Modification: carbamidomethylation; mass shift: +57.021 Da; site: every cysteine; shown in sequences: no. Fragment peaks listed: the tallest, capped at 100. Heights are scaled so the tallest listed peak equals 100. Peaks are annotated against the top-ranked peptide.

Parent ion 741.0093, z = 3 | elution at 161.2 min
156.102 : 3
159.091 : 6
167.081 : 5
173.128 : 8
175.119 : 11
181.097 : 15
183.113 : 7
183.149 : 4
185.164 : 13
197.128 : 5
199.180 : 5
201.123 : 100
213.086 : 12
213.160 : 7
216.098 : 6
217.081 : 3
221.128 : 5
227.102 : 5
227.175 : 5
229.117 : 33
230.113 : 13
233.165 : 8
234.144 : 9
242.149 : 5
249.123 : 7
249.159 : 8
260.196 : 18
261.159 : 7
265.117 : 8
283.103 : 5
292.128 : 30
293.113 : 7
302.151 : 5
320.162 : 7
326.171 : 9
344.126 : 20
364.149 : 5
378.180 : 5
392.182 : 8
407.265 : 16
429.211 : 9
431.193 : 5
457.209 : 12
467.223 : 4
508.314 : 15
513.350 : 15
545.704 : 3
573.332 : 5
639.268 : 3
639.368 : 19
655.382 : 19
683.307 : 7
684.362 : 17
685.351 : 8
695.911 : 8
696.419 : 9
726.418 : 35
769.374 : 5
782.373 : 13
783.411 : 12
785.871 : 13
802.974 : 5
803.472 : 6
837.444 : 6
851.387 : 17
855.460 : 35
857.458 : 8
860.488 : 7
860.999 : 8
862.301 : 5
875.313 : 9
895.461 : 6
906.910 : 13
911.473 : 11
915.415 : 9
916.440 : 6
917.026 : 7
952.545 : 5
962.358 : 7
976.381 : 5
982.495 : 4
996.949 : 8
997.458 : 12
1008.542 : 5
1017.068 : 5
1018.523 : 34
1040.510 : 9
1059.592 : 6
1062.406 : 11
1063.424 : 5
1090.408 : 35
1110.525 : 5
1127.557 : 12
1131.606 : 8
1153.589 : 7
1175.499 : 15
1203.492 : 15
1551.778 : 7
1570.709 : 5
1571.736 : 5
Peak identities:
260.196 y2 +LK
407.265 y3 +F
508.314 y4 +T
655.382 y5 +F
726.418 y6 +A
855.460 y7 +E
1018.523 y8 +Y
1131.606 y9 +L
1570.709 y13
785.871 y13^2
851.387 y14^2 +M
915.415 y15^2 +Q
996.949 y16^2 +Y
229.117 b2 +DL
392.182 b3 +Y
875.313 b7
962.358 b8 +S
1090.408 b9 +Q
1203.492 b10 +L
837.444 y7-H2O
906.910 y15-NH3^2
201.123 a2
1175.499 a10
216.098 internal SQ
221.128 internal FT-CO
233.165 internal FL-CO
242.149 internal QL
249.123 internal FT
261.159 internal FL
265.117 internal YE-CO
292.128 internal YQ
293.113 internal YE
302.151 internal AFT-H2O
320.162 internal AFT
364.149 internal YEA
997.458 y16^2 13C
Likeliest peptide: DLYQMSDSQLYEAFTFLK with a sodium ion in place of a proton (+21.982 Da) (unlocalised)
Assignment confidence: fairly high, 90%
Organism: Mus musculus | Neutral mass: 2220.006 Da

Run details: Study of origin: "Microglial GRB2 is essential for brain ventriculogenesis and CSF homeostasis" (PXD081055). Sample source (organism): Mus musculus. Conditions of this sample: material: whole brain; genotype: microglia-specific Grb2 knockout (Cx3cr1-Cre Grb2 fl/fl); health: hydrocephalus. enzyme=trypsin. Instrument: Q Exactive Plus (fragmentation by HCD).